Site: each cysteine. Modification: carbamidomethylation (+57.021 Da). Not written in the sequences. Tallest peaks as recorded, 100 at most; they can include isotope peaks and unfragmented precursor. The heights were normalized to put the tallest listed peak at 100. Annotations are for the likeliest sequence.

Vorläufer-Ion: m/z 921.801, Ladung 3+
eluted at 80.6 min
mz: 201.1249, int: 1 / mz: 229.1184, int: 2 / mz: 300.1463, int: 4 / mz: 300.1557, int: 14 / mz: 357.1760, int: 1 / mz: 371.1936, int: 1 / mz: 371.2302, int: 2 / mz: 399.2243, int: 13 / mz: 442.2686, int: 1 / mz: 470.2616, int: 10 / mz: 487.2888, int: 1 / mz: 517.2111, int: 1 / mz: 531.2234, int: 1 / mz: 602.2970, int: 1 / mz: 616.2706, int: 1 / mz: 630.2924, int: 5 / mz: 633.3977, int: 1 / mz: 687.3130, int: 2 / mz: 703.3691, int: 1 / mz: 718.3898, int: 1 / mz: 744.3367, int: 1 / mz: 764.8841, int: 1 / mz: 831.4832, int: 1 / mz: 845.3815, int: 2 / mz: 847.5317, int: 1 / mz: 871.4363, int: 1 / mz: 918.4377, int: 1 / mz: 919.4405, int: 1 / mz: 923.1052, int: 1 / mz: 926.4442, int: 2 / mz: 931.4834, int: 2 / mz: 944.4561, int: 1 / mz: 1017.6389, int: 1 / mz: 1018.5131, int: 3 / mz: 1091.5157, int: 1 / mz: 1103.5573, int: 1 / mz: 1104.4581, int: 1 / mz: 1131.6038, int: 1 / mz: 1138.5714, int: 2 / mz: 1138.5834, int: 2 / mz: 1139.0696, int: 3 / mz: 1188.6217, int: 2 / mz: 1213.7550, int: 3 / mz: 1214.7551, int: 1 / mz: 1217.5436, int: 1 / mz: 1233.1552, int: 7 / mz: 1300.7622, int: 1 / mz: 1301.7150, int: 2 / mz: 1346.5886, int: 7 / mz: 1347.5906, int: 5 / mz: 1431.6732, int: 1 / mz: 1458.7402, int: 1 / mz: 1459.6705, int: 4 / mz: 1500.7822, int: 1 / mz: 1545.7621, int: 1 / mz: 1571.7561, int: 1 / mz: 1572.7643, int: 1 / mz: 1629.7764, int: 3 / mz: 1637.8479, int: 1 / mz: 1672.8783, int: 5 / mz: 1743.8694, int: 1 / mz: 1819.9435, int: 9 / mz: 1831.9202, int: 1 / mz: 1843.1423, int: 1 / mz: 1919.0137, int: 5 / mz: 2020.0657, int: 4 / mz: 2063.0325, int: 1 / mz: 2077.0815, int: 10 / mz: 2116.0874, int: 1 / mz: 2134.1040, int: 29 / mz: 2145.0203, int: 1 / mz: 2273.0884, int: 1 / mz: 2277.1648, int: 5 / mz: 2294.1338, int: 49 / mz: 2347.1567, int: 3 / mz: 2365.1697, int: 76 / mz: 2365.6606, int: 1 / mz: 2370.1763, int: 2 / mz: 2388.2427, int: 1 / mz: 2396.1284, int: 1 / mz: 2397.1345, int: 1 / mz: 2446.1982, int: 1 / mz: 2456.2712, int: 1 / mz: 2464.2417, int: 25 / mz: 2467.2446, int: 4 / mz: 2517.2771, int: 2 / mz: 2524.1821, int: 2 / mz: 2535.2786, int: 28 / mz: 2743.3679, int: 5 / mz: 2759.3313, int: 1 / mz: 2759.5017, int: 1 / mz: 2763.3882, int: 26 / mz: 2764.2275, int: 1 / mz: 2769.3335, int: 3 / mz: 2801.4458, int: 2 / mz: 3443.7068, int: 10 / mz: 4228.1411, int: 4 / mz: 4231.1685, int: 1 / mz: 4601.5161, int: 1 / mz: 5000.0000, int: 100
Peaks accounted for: 831.4832 [y7] | 1672.8783 [y15] | 1819.9435 [y16] | 1919.0137 [y17] | 2020.0657 [y18] | 2077.0815 [y19] | 2134.1040 [y20] | 2294.1338 [y21] | 2365.1697 [y22] | 2464.2417 [y23] | 2535.2786 [y24] | 229.1184 [b2] | 300.1557 [b3] | 399.2243 [b4] | 470.2616 [b5] | 630.2924 [b6] | 687.3130 [b7] | 744.3367 [b8] | 845.3815 [b9] | 944.4561 [b10] | 1091.5157 [b11] | 2116.0874 [y20-H2O] | 1138.5714 [y21-H2O(2+)] | 2347.1567 [y22-H2O] | 2517.2771 [y24-H2O] | 926.4442 [b10-H2O] | 201.1249 [a2] | 371.2302 [a4] | 442.2686 [a5] | 602.2970 [a6] | 2763.3882 [precursor] | 1139.0696 [y21-H2O(2+)+i]
Proposed sequence: DIAVACGGTVFGDEANLNKLEEITVK
Est. probability: 90%
Formula: C119H195N31O42S
Theoretical neutral mass: 2762.3797 Da
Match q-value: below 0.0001
Stretches of unproven order: D1-I2, G12-K19, L20-K26

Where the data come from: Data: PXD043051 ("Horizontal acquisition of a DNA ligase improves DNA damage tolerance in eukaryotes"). Source organism: Adineta vaga. The sample: material: whole animal soluble protein extract. The digestion used trypsin. Spectra were acquired on timsTOF Pro.